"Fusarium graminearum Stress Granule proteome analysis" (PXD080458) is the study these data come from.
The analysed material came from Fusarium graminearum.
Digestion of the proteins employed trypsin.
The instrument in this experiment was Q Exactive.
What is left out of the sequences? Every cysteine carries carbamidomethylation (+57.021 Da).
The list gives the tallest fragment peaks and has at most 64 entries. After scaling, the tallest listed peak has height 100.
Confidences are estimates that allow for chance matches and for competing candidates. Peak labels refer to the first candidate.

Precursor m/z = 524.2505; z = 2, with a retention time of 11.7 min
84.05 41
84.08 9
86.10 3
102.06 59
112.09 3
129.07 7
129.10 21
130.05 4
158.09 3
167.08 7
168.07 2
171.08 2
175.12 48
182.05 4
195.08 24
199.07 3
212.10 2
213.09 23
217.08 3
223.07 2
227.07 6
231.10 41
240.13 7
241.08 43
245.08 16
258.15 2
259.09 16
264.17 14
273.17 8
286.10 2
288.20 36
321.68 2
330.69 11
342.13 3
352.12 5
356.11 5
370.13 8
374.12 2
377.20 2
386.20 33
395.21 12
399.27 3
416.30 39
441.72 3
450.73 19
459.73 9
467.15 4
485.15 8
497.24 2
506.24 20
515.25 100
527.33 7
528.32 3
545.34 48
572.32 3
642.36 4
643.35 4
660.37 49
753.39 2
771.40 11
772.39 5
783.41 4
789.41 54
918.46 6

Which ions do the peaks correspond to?
y1 (175.12); y2 (288.20); y3 (416.30); y4 (545.34); y4^2+ (273.17); y5 (660.37); y5^2+ (330.69); y6 (789.41); y6^2+ (395.21); y7 (918.46); y7^2+ (459.73); b2 (259.09); y1-NH3 (158.09); y3-NH3 (399.27); y4-H2O (527.33); y4-H2O^2+ (264.17); y5-H2O (642.36); y5-NH3 (643.35); y5-H2O^2+ (321.68); y6-H2O (771.40); y6-NH3 (772.39); y6-H2O^2+ (386.20); y7-H2O^2+ (450.73); b2-H2O (241.08); b3-H2O (370.13); b4-H2O (485.15); a1 (102.06); a2 (231.10); parent-H2O^2+ (515.25); internal-ED-CO (217.08); internal-ED-H2O (227.07); internal-EK-H2O (240.13); internal-ED (245.08); internal-EK (258.15); internal-EED-H2O (356.11); internal-EED (374.12); Imm-E-H2O (84.05); Imm-K-NH3 (84.08); Imm-L/I (86.10); Imm-R-NH3 (112.09)

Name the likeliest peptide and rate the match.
{"EEEDEKLR": 0.99}

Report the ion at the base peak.
The peak at m/z 515.25 belongs to parent-H2O^2+, i.e. the whole peptide after loss of water.